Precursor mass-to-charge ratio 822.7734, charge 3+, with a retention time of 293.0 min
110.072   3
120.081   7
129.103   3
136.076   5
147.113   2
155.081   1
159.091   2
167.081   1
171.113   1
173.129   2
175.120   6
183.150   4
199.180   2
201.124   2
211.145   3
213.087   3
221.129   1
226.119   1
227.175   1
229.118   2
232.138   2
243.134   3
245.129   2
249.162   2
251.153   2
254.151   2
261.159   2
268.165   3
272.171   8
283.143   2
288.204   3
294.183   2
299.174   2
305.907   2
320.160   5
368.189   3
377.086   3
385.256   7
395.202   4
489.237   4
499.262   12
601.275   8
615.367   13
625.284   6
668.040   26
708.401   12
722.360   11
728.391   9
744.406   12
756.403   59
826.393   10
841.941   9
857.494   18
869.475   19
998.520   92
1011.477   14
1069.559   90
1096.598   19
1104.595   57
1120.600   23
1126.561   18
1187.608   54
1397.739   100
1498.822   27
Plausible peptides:
#1 RLNDGSLLEAPLSNELEMVIPR [confident, 99%]
Mods: none
Formula: C106H180N30O35S
Intensity explained: 61%
Backbone bonds with an ion: 12 of 21
Organism: Toxoplasma gondii
Observed mass: 2465.298 Da
Residues the ladder does not order: R1-D4, G5-L7, P11-L12, S13-E15, M18-V19
Marked peaks: 173.129 (int(SL-CO)); 175.120 (y1); 183.150 (int(PL-CO)); 199.180 (int(LL-CO)); 201.124 (int(SL)); 211.145 (int(PL)); 227.175 (int(LL)); 243.134 (int(LE)); 272.171 (y2); 385.256 (y3); 499.262 (b4); 615.367 (y5); 744.406 (y6); 756.403 (b7); 857.494 (y7); 869.475 (b8); 998.520 (b9); 1069.559 (b10); 1187.608 (y10); 1397.739 (y12)

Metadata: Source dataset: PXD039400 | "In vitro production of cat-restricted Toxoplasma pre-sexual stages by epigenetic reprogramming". Species listed for the study: Homo sapiens and Toxoplasma gondii RH. The sample: strain: RH AP2XII-1 mAID / AP2XI-2 mAID; material: infected human foreskin fibroblast cells; genotype: AP2XII-1 and AP2XI-2 conditional double knockdown (auxin-inducible degron); treatment: indole-3-acetic acid (AP2 depletion); time: 48 h; medium: DMEM with 10% fetal bovine serum. Protease used: trypsin. The mass spectrometer was Q Exactive HF.